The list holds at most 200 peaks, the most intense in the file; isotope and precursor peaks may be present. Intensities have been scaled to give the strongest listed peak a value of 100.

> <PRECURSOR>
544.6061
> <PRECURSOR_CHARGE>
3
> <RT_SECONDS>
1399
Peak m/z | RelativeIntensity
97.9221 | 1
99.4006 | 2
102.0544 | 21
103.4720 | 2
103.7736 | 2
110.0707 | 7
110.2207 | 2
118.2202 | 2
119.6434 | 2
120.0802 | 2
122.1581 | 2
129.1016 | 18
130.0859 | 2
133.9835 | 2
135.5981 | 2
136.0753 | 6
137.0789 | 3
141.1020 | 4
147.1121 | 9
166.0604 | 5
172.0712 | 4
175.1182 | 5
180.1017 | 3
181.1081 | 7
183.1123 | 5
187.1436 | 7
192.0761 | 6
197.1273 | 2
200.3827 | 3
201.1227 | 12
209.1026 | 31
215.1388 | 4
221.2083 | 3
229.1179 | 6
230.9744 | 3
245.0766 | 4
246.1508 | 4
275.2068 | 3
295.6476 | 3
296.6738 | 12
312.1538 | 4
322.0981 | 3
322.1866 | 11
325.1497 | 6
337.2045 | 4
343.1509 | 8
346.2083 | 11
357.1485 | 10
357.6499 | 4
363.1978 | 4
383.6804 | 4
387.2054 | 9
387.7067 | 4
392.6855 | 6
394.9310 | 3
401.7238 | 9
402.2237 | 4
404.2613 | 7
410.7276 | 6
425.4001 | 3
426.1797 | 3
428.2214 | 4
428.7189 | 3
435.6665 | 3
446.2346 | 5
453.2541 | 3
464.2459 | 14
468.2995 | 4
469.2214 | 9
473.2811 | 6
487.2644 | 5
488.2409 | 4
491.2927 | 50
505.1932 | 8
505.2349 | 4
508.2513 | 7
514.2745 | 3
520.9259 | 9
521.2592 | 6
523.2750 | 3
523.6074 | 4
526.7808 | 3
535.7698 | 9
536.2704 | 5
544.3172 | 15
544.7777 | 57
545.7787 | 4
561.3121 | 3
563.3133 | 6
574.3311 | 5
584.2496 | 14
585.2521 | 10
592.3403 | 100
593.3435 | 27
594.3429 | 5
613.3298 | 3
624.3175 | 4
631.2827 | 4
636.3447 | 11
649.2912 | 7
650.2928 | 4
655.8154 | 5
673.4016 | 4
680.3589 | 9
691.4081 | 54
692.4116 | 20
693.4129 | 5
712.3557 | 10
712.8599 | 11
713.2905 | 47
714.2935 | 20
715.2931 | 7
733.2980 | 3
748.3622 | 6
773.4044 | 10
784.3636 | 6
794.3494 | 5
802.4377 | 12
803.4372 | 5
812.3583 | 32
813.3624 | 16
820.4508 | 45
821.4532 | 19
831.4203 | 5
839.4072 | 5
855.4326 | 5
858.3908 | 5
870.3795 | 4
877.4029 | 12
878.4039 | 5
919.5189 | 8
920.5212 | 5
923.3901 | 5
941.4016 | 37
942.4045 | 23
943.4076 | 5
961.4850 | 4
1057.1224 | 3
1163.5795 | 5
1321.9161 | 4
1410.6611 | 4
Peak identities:
147.1121,y1 +K
404.2613,y3 +TR
491.2927,y4 +S
246.1508,y4²⁺
592.3403,y5 +T
296.6738,y5²⁺
691.4081,y6 +V
346.2083,y6²⁺
820.4508,y7 +E
410.7276,y7²⁺
919.5189,y8 +V
1163.5795,y10 +DE
655.8154,y11²⁺ +M[+15.9949]
712.3557,y12²⁺ +L
520.9259,y13³⁺ +H
209.1026,b2 +AH
322.1866,b3 +L
469.2214,b4 +M[+15.9949]
584.2496,b5 +D
713.2905,b6 +E
357.1485,b6²⁺
812.3583,b7 +V
941.4016,b8 +E
129.1016,y1-H2O
130.0859,y1-NH3
473.2811,y4-H2O
574.3311,y5-H2O
673.4016,y6-H2O
337.2045,y6-H2O²⁺
802.4377,y7-H2O
401.7238,y7-H2O²⁺
680.3589,y12-CH4SO²⁺
649.2912,b6-CH4SO
748.3622,b7-CH4SO
794.3494,b7-H2O
877.4029,b8-CH4SO
923.3901,b8-H2O
181.1081,a2
784.3636,a7
523.2750,precursor-CH4SO³⁺
183.1123,internal VT-H2O
201.1227,internal VT
229.1179,internal EV
245.0766,internal DE
446.2346,internal TSTR
505.1932,internal LM[+15.9949]DE
102.0544,imm. E
110.0707,imm. H
357.6499,b6²⁺ isotope
402.2237,y7-H2O²⁺ isotope
521.2592,y13³⁺ isotope
523.6074,precursor-CH4SO³⁺ isotope
585.2521,b5 isotope
593.3435,y5 isotope
594.3429,y5 2nd isotope
650.2928,b6-CH4SO isotope
692.4116,y6 isotope
693.4129,y6 2nd isotope
712.8599,y12²⁺ isotope
714.2935,b6 isotope
715.2931,b6 2nd isotope
803.4372,y7-H2O isotope
813.3624,b7 isotope
821.4532,y7 isotope
878.4039,b8-CH4SO isotope
920.5212,y8 isotope
942.4045,b8 isotope
943.4076,b8 2nd isotope
Matches:
1. AHLM[+15.9949]DEVEVTSTRK | very high
Theoretical neutral mass: 1630.7985 Da
Precursor mass error: -1.2 ppm
Share of listed intensity explained: 71%
Bond coverage: 12 of 13
Order taken from the database: T12-R13

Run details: Sampled organism(s): Prevotella intermedia ATCC 25611 = DSM 20706. Sample conditions: strain: ATCC 25611. Protein cleavage by trypsin. The instrument was Orbitrap Fusion Lumos.